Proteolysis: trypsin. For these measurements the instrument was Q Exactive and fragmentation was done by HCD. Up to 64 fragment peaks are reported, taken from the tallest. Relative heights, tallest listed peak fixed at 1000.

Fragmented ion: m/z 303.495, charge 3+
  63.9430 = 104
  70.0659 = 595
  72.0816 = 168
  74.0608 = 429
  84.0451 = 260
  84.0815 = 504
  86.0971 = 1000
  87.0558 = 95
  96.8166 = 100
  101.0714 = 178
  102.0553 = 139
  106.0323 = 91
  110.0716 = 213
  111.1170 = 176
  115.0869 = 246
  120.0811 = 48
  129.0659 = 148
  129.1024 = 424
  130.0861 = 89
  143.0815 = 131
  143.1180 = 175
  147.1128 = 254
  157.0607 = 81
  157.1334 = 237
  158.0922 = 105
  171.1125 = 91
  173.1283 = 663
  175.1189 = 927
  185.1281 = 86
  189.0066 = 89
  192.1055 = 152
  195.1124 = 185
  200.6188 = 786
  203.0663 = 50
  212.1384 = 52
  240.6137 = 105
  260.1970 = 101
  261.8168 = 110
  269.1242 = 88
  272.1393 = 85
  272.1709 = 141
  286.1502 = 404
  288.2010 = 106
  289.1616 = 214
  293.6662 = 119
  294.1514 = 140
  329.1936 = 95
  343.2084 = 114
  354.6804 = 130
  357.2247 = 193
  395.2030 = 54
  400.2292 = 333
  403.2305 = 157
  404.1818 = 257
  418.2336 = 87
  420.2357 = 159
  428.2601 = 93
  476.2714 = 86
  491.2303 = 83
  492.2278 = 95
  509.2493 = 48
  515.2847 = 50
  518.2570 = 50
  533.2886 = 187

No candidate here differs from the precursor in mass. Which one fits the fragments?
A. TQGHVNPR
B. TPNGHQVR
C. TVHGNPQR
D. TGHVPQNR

Answer: C
b and y ion matches: 2 for A, 1 for B, 7 for C and 3 for D.

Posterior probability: 99%
Annotated peaks: 175.1189 is y1, 400.2292 is y3, 200.6188 is y3^2+, 286.1502 is y5^2+, 354.6804 is y6^2+, 395.2030 is b4, 509.2493 is b5, 158.0922 is y1-NH3, 192.1055 is y3-NH3^2+, 491.2303 is b5-H2O, 74.0608 is a1, 173.1283 is a2, 269.1242 is GNP internal, 70.0659 is P immonium, 72.0816 is V immonium, 84.0451 is Q-NH3 immonium, 87.0558 is N immonium, 101.0714 is Q immonium, 110.0716 is H immonium